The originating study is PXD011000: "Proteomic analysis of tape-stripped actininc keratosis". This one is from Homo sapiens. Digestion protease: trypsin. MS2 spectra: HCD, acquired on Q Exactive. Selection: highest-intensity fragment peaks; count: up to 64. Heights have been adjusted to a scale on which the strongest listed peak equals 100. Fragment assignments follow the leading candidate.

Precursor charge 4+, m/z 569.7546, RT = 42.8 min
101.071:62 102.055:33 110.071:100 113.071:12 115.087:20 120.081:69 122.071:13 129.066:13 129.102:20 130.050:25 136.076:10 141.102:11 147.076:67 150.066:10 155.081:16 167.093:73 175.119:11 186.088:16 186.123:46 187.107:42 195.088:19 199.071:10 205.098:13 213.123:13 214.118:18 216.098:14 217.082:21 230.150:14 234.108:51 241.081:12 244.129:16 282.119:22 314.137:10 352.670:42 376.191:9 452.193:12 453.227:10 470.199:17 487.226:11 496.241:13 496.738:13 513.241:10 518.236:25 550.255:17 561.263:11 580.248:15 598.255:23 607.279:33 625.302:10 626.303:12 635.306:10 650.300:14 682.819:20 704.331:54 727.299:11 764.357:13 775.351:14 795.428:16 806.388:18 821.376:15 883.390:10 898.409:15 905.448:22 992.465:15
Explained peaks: imm(Q) at 101.071, imm(E) at 102.055, imm(H) at 110.071, a1 at 167.093, y1 at 175.119, b1 at 195.088, b2 at 282.119, y8^2 at 352.670, y4 at 376.191, b4-H2O at 452.193, b4 at 470.199, y11^2 at 518.236, y6 at 550.255, b5-H2O at 580.248, b5 at 598.255, y7 at 607.279, y13^2 at 625.302, y14^2 at 682.819, y8 at 704.331, b6 at 727.299, y16^2 at 775.351, y10 at 898.409
Call: [Carbamidomethyl]-HSTSQEGQDTIHGHPGSSSGGR
How sure: weak
Runners-up: H[Carbamidomethyl]STSQEGQDTIHGHPGSSSGGR [very weak]
These differ only in where the modification sits.
From protein: Filaggrin (FLG, P20930); Neutral mass: 2274.989 Da